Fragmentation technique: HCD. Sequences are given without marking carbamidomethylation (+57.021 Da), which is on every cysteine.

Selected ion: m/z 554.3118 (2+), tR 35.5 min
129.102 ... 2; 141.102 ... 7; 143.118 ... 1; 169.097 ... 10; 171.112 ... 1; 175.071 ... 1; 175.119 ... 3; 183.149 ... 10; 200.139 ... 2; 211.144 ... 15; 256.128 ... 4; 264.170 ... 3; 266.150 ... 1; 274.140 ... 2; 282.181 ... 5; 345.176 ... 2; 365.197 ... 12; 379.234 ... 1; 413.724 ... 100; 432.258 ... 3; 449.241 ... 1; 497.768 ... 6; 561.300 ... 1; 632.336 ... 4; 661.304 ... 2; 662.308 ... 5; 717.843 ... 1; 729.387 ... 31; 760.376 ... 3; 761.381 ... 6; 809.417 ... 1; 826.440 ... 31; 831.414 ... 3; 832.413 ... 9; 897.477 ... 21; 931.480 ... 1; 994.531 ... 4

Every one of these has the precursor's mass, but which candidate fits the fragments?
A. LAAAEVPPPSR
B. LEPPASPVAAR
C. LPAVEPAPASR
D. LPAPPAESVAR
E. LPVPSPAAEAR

Option D. Number of matched b and y ions: 3 for A, 3 for B, 9 for C, 15 for D and 6 for E.

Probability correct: 99%
Fragment annotation: 141.10 int(PA-CO), 143.12 int(VA-CO), 169.10 int(PA), 171.11 int(VA), 175.12 y1, 183.15 a2, 211.14 b2, 264.17 b3-H2O, 266.15 int(PAP), 282.18 b3, 365.20 y7^2+, 379.23 b4, 413.72 y8^2+, 432.26 y4, 449.24 y9^2+, 497.77 y10^2+, 561.30 y5, 632.34 y6, 729.39 y7, 809.42 y8-NH3, 826.44 y8, 897.48 y9, 994.53 y10